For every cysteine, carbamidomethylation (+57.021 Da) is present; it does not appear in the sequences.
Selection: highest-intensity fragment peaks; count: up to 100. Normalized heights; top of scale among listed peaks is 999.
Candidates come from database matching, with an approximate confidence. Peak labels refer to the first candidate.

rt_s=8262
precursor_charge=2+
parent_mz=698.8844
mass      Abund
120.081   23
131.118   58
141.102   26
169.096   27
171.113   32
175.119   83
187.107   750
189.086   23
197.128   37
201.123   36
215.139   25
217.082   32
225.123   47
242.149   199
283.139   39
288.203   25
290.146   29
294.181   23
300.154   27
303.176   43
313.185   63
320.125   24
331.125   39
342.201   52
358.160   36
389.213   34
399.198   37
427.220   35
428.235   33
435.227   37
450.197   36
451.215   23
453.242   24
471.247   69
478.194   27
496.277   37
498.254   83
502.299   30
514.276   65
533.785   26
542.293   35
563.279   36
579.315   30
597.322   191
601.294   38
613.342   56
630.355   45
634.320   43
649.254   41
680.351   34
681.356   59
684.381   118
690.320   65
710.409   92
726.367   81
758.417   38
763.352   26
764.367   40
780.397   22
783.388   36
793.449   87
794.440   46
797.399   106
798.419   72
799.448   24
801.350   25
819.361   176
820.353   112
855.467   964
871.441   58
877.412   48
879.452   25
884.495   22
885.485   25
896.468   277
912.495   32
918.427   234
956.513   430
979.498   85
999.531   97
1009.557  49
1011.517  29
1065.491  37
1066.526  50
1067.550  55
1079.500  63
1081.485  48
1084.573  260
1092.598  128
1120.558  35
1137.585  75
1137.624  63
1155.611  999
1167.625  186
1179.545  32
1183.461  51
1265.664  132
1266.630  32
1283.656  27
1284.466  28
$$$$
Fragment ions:
mz,ion
1155.611,y10
855.467,y7
956.513,y8
1084.573,y9
242.149,b2
1265.664,y11-H2O
175.119,y1
313.185,b3
681.356,internal-PQQIVD
1067.550,y9-NH3
225.123,b2-NH3
630.355,y5
758.417,y6
542.293,b5
389.213,y3
428.235,y7++
1266.630,y11-NH3
502.299,y4
290.146,y2
1283.656,y11
533.785,y9-H2O++
Candidates:
#1 IQAQTPQQIVDR	99%
Mods: none
Elemental formula: C59H101N19O20
Theoretical neutral mass: 1395.7470 Da
Precursor error: +5.2 ppm
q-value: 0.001
Neutral mass: 1395.754 Da
Stretches of unproven order: none

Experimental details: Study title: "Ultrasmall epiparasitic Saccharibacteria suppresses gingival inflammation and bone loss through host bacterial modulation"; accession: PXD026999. Species: Schaalia odontolytica. Recorded for this sample: material: cell wall; medium: brain heart infusion (BHI) broth; time: 24 h growth; extract: mutanolysin-released cell wall proteins. The protease used was trypsin. Tandem mass spectra were obtained on Orbitrap Fusion.